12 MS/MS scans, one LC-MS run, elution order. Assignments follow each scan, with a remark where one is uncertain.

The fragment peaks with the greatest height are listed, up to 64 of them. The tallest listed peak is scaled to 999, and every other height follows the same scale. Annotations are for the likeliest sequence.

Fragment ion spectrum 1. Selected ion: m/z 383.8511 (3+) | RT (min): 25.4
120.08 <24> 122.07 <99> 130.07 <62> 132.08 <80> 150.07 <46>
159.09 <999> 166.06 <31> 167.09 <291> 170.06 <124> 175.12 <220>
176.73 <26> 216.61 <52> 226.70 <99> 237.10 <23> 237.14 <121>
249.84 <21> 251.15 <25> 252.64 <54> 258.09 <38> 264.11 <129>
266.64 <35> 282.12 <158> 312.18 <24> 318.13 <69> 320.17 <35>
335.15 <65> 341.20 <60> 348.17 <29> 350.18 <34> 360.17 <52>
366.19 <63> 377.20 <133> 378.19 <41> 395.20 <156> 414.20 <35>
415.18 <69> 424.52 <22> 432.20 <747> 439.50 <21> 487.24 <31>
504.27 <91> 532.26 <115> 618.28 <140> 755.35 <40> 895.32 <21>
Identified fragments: 175.12 y1 +R; 335.15 y2 +C[Carbamidomethyl]; 432.20 y3 +P; 216.61 y3 2+; 618.28 y4 +W; 755.35 y5 +H; 282.12 b2 +[Carbamidomethyl]-HS; 395.20 b3 +I; 532.26 b4 +H; 266.64 b4 2+; 318.13 y2-NH3; 414.20 y3-H2O; 415.18 y3-NH3; 264.11 b2-H2O; 377.20 b3-H2O; 167.09 a1; 504.27 a4; 251.15 int IH; 258.09 int PC[Carbamidomethyl]; 159.09 W immonium
Peptide: [Carbamidomethyl]-HSIHWPC[Carbamidomethyl]R (possible, 55%); else H[Carbamidomethyl]SIHWPC[Carbamidomethyl]R (unlikely, 15%)
The fragments leave the site open.

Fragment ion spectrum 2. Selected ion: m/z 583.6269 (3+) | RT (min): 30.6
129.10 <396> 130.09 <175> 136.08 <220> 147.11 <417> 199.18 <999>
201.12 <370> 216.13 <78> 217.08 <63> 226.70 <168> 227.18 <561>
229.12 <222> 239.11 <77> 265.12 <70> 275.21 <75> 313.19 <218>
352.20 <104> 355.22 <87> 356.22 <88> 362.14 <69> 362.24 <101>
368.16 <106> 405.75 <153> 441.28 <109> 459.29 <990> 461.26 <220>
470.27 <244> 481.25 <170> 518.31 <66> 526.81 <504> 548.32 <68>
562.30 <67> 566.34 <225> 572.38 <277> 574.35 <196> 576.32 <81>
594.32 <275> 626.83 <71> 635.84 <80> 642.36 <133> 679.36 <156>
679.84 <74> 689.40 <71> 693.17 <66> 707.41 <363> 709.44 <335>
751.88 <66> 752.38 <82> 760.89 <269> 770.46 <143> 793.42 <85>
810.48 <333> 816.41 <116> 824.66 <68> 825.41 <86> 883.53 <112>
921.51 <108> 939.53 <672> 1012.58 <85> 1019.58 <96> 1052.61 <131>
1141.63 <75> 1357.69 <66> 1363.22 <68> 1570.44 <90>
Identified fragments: 147.11 y1 +K; 642.36 y5; 770.46 y6 +K; 883.53 y7 +L; 1012.58 y8 +E; 1141.63 y9 +E; 635.84 y10 2+ +E; 1357.69 y11 +S; 679.36 y11 2+; 760.89 y12 2+ +Y; 825.41 y13 2+ +E; 229.12 b2 +VE; 129.10 y1-H2O; 130.09 y1-NH3; 216.13 y2-H2O; 562.30 y9-H2O 2+; 626.83 y10-H2O 2+; 751.88 y12-H2O 2+; 752.38 y12-NH3 2+; 816.41 y13-H2O 2+; 201.12 a2; 136.08 Y immonium
Peptide: VEYSEEELKTH[Carbamidomethyl]ISK (likely, 70%)

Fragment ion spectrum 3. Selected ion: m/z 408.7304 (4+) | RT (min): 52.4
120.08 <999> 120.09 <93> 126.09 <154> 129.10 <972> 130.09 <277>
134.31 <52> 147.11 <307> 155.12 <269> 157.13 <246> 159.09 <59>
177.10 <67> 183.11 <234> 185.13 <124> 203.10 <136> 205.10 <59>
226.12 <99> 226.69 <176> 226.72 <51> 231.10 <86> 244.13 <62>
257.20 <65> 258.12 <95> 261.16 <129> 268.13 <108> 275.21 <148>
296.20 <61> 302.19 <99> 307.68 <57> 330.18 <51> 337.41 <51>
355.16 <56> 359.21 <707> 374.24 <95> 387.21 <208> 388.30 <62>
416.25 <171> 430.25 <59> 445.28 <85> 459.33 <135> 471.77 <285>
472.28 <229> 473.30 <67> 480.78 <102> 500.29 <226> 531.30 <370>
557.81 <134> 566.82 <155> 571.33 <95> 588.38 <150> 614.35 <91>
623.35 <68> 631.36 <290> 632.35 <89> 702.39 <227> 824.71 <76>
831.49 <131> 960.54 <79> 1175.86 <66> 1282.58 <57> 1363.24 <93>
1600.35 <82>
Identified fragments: 147.11 y1 +K; 275.21 y2 +K; 388.30 y3 +L; 459.33 y4 +A; 588.38 y5 +E; 831.49 y7 +DK; 416.25 y7 2+; 960.54 y8 +E; 480.78 y8 2+; 531.30 y9 2+ +T; 566.82 y10 2+ +A; 205.10 b2 +GF; 387.21 b4 +S[Dehydrated]L; 500.29 b5 +L; 571.33 b6 +A; 129.10 y1-H2O; 130.09 y1-NH3; 471.77 y8-H2O 2+; 557.81 y10-H2O 2+; 614.35 y11-H2O 2+; 177.10 a2; 359.21 a4; 155.12 int S[Dehydrated]L-CO; 157.13 int LA-CO; 183.11 int S[Dehydrated]L; 185.13 int LA; 203.10 int TE-CO; 231.10 int TE; 244.13 int DK; 296.20 int S[Dehydrated]LL; 330.18 int FS[Dehydrated]L; 120.08 F immonium
Peptide: GFS[Dehydrated]LLATEDKEALKK (likely, 80%)

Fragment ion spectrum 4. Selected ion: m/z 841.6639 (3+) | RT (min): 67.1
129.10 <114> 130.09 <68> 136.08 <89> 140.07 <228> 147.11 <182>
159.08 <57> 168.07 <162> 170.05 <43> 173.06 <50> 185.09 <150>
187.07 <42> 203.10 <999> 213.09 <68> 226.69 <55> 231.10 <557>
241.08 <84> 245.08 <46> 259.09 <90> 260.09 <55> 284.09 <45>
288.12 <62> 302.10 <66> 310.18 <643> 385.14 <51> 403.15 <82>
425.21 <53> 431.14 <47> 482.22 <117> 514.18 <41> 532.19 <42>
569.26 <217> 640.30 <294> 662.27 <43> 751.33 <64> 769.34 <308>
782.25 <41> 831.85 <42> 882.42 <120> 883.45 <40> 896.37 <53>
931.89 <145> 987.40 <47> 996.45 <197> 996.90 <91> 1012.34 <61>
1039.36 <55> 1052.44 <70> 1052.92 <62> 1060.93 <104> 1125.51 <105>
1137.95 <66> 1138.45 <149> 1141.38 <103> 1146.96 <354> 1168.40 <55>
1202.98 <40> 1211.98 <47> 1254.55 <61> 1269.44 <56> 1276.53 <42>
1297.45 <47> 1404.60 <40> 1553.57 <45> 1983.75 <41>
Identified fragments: 147.11 y1 +K; 310.18 y2 +Y; 425.21 y3 +D; 482.22 y4 +G; 569.26 y5 +S; 640.30 y6 +A; 769.34 y7 +E; 882.42 y8 +L; 1125.51 y10 +EN; 1254.55 y11 +E; 831.85 y14 2+ +EE[Cation:Na]Q; 896.37 y15 2+ +E; 931.89 y16 2+ +A; 1060.93 y18 2+ +EE; 1146.96 y20 2+ +GD; 231.10 b2 +TE; 288.12 b3 +G; 403.15 b4 +D; 532.19 b5 +E; 1141.38 b10; 1269.44 b11 +Q; 129.10 y1-H2O; 130.09 y1-NH3; 751.33 y7-H2O; 987.40 y17-H2O 2+; 1137.95 y20-H2O 2+; 1138.45 y20-NH3 2+; 213.09 b2-H2O; 385.14 b4-H2O; 514.18 b5-H2O; 203.10 a2; 159.08 int AS; 173.06 int GD; 187.07 int EG; 241.08 int EE-H2O; 245.08 int DE; 259.09 int EE; 260.09 int SGD; 284.09 int EGD-H2O; 302.10 int EGD; 431.14 int EGDE; 136.08 Y immonium
Peptide: TEGDEEAEEEQEENLEASGDYK, carrying a sodium ion in place of a proton (+21.982 Da) at an undetermined site (probable, 90%)

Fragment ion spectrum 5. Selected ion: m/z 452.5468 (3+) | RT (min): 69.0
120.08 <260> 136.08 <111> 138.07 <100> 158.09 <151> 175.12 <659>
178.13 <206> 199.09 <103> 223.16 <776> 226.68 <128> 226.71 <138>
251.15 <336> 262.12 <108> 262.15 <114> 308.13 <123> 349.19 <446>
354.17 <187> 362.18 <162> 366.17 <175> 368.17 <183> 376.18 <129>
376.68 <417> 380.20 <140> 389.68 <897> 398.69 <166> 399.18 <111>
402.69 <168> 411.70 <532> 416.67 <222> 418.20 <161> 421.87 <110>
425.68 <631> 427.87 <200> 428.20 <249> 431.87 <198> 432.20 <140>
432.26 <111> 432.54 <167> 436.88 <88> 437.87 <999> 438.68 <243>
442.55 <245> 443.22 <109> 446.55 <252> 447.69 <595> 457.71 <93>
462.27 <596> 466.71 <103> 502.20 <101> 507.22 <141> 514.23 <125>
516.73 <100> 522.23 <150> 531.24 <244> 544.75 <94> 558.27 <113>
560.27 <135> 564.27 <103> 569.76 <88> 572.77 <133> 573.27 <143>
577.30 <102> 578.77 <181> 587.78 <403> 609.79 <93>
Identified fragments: 175.12 y1 +R; 262.15 y2 +S; 349.19 y3 +S; 462.27 y4 +L; 308.13 y5 2+ +D[Cation:Ca]; 609.79 y10 2+; 251.15 b2 +HI; 380.20 b3 +E; 447.69 b7 2+; 158.09 y1-NH3; 362.18 b3-H2O; 438.68 b7-H2O 2+; 223.16 a2; 446.55 parent-H2O 3+; 120.08 F immonium
Peptide: HIEIFTDLSSR and a calcium ion in place of two protons (+37.947 Da), position not fixed by the fragments (probable, 90%)

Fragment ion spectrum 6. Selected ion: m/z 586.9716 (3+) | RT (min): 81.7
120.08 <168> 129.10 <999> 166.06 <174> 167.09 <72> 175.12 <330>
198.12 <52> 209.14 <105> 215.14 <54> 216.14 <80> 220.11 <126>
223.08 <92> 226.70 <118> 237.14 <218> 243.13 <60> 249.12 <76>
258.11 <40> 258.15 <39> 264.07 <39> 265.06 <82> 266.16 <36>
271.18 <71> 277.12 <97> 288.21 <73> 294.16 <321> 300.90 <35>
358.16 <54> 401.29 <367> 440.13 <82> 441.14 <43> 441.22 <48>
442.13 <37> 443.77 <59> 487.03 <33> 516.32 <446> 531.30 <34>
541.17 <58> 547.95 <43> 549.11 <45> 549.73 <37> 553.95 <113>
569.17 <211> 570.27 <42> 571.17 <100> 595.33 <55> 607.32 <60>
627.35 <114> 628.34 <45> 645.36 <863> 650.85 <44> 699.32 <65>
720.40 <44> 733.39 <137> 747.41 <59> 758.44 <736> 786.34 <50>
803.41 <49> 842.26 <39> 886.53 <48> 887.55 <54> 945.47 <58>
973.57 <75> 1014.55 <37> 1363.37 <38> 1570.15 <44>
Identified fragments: 175.12 y1 +R; 288.21 y2 +L; 401.29 y3 +L; 516.32 y4 +D; 645.36 y5 +E; 758.44 y6 +L; 886.53 y7 +K; 443.77 y7 2+; 973.57 y8 +S; 595.33 y10 2+ +ES; 733.39 y12 2+ +FE; 294.16 b2 +[Carbamidomethyl]-VH; 441.22 b3 +F; 570.27 b4 +E; 699.32 b5 +E; 786.34 b6 +S; 271.18 y2-NH3; 627.35 y5-H2O; 628.34 y5-NH3; 650.85 y11-H2O 2+; 129.10 a1; 266.16 a2; 198.12 int SK-H2O; 215.14 int LE-CO; 216.14 int SK; 243.13 int LE; 358.16 int LED; 120.08 F immonium
Peptide: [Carbamidomethyl]-VHFEESSKLEDLLR (possible, 55%); else VH[Carbamidomethyl]FEESSKLEDLLR (unlikely, 15%)
The fragments leave the site open.

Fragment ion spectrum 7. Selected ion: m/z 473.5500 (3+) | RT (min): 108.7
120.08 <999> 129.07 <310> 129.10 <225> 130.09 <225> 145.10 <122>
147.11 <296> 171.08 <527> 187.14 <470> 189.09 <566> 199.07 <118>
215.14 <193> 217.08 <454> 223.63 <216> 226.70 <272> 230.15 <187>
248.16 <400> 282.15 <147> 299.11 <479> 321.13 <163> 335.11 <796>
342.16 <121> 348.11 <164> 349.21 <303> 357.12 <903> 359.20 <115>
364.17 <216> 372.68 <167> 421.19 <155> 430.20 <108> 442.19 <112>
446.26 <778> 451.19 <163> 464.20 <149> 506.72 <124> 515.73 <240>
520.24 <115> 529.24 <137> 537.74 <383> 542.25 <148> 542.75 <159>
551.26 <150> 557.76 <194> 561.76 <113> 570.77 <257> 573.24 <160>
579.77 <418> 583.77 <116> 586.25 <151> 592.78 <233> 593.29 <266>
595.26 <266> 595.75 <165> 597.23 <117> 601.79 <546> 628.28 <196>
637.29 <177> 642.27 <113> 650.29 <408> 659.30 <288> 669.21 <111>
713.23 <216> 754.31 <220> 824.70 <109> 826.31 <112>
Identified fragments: 147.11 y1 +K; 248.16 y2 +T; 349.21 y3 +T; 446.26 y4 +P; 223.63 y4 2+; 430.20 y7 2+ +D[Cation:Ca]LF; 551.26 y9 2+ +LE; 601.79 y10 2+ +T; 659.30 y11 2+ +D; 217.08 b2 +TD; 713.23 b6; 826.31 b7 +L; 129.10 y1-H2O; 130.09 y1-NH3; 230.15 y2-H2O; 421.19 y7-H2O 2+; 542.75 y9-NH3 2+; 592.78 y10-H2O 2+; 650.29 y11-H2O 2+; 199.07 b2-H2O; 189.09 a2; 187.14 int TL-CO; 215.14 int TL; 120.08 F immonium; 593.29 y10-H2O 2+ isotope
Peptide: TDTLEDLFPTTK with a calcium ion in place of two protons (+37.947 Da); the site is not settled (probable, 90%)

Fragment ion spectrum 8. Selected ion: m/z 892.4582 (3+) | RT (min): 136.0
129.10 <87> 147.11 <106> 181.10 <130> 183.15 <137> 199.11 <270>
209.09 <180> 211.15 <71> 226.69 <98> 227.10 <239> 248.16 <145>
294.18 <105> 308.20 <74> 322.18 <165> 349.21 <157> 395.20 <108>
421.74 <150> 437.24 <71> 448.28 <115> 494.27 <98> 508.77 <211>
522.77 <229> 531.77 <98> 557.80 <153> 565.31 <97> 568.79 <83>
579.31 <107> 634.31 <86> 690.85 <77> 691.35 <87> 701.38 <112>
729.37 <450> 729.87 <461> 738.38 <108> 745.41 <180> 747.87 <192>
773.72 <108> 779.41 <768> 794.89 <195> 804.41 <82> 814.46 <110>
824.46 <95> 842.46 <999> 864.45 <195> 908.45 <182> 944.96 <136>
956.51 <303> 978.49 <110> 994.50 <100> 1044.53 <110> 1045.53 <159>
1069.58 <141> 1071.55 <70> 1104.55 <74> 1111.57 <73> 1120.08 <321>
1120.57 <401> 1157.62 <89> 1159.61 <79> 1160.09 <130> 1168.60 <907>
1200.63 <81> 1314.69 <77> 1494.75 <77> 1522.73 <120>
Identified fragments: none
Peptide: not identified

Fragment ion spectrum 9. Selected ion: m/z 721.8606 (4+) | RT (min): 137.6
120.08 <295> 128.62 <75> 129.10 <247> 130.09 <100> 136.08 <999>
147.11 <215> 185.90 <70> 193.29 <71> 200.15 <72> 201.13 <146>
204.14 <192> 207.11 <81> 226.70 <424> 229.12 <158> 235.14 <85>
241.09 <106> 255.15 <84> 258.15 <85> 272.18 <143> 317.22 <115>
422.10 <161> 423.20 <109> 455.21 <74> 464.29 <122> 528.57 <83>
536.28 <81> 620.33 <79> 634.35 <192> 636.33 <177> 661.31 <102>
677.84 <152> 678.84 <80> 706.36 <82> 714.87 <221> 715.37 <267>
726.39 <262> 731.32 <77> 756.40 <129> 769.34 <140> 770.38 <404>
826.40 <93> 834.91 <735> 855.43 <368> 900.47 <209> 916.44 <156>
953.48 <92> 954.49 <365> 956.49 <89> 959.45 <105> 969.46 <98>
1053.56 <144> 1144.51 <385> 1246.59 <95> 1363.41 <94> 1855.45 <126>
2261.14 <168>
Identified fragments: 147.11 y1 +K; 204.14 y2 +G; 317.22 y3 +L; 464.29 y4 +F; 726.39 y6 +FD; 855.43 y7 +E; 954.49 y8 +V; 1053.56 y9 +V; 229.12 b2 +VE; 423.20 b3 +H[Carbamidomethyl]; 536.28 b4 +I; 900.47 b7 +NLH; 620.33 b10 2+ +PEL; 677.84 b11 2+ +D; 706.36 b12 2+ +G; 770.38 b13 2+ +Q; 834.91 b14 2+ +E; 916.44 b15 2+ +Y; 129.10 y1-H2O; 130.09 y1-NH3; 826.40 b14-NH3 2+; 201.13 a2; 120.08 F immonium; 136.08 Y immonium
Peptide: VEH[Carbamidomethyl]INLHPELDGQEYVVEFDFLGK (likely, 70%)

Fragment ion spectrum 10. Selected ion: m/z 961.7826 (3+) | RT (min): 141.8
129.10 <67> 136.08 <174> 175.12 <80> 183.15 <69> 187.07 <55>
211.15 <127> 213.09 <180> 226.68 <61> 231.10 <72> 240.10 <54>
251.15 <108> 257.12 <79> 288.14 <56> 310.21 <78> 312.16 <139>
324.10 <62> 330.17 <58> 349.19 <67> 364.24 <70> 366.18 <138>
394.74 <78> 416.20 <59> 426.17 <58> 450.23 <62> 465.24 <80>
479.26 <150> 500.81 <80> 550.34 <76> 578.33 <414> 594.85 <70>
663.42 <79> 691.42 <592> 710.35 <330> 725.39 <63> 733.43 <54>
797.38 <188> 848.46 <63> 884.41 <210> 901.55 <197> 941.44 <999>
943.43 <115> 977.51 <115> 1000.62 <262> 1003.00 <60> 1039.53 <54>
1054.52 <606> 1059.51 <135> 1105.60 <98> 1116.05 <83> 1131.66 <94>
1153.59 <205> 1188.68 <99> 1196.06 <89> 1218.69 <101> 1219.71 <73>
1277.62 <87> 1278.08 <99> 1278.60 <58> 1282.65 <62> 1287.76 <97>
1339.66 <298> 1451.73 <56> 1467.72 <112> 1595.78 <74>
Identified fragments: 175.12 y1 +R; 733.43 y6; 848.46 y7 +D; 977.51 y8 +E; 1105.60 y9 +K; 1218.69 y10 +L; 1059.51 y18 2+; 1116.05 y19 2+ +L; 1196.06 y20 2+ +C[Carbamidomethyl]; 231.10 b2 +ET; 330.17 b3 +V; 213.09 b2-H2O; 312.16 b3-H2O; 136.08 Y immonium
Peptide: ETVYC[Carbamidomethyl]LNDDDET[Dehydrated]EVLKEDIIQGFR (unlikely, 10%); else ETVYC[Carbamidomethyl]LND[Dehydrated]DDETEVLKEDIIQGFR (unlikely, 5%); else ETVYC[Carbamidomethyl]LNDD[Dehydrated]DETEVLKEDIIQGFR (unlikely, 5%); else ETVYC[Carbamidomethyl]LNDDD[Dehydrated]ETEVLKEDIIQGFR (unlikely, 5%)
The fragments leave the site open.

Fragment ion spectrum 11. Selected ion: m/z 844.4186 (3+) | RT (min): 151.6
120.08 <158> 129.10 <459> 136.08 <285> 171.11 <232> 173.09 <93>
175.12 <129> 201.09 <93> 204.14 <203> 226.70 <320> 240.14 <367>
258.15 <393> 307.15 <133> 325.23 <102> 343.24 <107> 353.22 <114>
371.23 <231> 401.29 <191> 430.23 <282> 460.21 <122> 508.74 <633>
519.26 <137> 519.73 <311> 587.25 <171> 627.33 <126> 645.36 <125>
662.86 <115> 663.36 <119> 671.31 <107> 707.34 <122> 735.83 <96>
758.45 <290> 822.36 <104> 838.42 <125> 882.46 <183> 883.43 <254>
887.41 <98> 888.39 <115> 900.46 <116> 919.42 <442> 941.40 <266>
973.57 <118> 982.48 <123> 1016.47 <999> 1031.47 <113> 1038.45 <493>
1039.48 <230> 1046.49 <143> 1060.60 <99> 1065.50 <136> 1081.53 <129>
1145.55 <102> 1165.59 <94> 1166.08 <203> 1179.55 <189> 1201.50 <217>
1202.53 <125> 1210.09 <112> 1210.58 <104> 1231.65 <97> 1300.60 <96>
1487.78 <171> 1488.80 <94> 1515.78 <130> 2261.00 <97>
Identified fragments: 204.14 y2 +GK; 430.23 y4 +PE; 707.34 y6 +YN; 822.36 y7 +D; 919.42 y8 +P; 460.21 y8 2+; 1016.47 y9 +P; 508.74 y9 2+; 1179.55 y10 +Y; 1031.47 y17 2+; 171.11 b2 +LG; 258.15 b3 +S; 371.23 b4 +L; 627.33 b11 2+; 1515.78 b13 +VY; 129.10 y1-H2O; 240.14 b3-H2O; 353.22 b4-H2O; 343.24 a4; 1487.78 a13; 838.42 parent-H2O 3+; 587.25 int PPDYN; 120.08 F immonium; 136.08 Y immonium
Peptide: LGSLVDEFKELVYPPDYNPEGK + a sodium ion in place of a proton (+21.982 Da) (site open) (probable, 90%)

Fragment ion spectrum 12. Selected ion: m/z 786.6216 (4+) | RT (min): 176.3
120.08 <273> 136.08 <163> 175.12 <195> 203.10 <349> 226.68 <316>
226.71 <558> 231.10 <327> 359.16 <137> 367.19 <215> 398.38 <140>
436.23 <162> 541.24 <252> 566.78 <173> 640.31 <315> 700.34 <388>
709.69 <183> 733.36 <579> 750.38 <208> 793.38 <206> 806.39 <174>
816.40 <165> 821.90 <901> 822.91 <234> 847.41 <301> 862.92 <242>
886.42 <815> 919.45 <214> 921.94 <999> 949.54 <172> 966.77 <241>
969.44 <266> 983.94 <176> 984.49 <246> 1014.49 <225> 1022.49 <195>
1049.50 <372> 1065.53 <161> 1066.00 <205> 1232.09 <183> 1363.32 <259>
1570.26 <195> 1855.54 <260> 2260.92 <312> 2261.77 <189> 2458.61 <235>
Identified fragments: none
Peptide: not identified

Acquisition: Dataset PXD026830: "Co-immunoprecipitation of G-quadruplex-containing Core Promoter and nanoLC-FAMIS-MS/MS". The biological material was derived from Homo sapiens. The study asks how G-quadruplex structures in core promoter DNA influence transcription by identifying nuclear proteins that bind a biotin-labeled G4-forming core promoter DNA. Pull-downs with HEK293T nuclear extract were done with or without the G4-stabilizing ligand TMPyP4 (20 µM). The protein sample was treated with trypsin for digestion. For these measurements the instrument was Orbitrap Exploris 480 and fragmentation was done by HCD.